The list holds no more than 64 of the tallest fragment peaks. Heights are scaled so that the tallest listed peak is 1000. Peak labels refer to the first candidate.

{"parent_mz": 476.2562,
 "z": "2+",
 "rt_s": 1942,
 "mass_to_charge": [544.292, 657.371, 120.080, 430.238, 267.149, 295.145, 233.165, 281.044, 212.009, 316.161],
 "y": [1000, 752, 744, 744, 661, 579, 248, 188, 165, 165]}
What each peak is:
* 120.08 = immonium F
* 267.15 = a2
* 295.15 = b2
* 316.16 = y3-NH3
* 430.24 = y4
* 544.29 = y5
* 657.37 = y6
Peptide: FFINPTGR, 90%
Formula: C45H66N12O11 | Calculated monoisotopic mass: 950.4974 Da | Matched intensity: 89% | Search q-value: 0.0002 | Order taken from the database: P5-R8

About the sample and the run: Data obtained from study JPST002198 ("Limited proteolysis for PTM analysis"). Proteins were cut into peptides with trypsin. Source instrument: TripleTOF 5600.